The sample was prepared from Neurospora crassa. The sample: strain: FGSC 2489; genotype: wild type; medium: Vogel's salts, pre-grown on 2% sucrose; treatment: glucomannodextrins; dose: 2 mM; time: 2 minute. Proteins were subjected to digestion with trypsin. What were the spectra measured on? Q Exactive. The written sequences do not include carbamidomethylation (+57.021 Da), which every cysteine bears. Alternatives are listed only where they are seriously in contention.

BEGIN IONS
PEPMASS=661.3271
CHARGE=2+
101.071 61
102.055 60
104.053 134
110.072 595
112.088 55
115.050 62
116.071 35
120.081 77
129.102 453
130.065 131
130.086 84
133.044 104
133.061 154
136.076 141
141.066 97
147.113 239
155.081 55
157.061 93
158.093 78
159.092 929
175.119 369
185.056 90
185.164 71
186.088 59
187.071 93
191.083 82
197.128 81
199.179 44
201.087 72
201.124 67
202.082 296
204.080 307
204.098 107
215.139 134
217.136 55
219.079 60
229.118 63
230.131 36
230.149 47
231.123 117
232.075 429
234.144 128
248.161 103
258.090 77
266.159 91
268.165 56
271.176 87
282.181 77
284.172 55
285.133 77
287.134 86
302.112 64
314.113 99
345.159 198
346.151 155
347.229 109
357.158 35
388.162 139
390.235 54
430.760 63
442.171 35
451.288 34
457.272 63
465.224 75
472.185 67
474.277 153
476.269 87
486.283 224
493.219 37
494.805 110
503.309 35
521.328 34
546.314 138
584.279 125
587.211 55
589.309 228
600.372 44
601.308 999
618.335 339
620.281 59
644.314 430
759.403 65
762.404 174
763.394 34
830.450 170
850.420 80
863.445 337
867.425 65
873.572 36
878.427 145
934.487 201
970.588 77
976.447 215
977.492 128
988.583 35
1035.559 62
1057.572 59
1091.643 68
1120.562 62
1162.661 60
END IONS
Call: SNWATTGQELSK (very likely)
Theoretical neutral mass: 1320.6310 Da; Precursor mass error: +6.5 ppm; Intensity explained: 26%; Protein: choline-phosphate cytidylyltransferase (NCU03880, Q7RXH0); Position in protein: 370-381; Organism: Neurospora crassa; Order not shown by the fragments: S1-N2, T6-Q8
Peak assignments: 101.07: imm Q, 102.06: imm E, 129.10: y1-H2O+, 130.09: y1-NH3+, 147.11: y1+, 159.09: imm W, 185.06: b2-NH3+, 202.08: b2+, 234.14: y2+, 287.13: int. TGQ, 347.23: y3+, 388.16: b3+, 442.17: b4-NH3+, 476.27: y4+, 762.40: y7+, 863.45: y8+, 934.49: y9+, 1120.56: y10+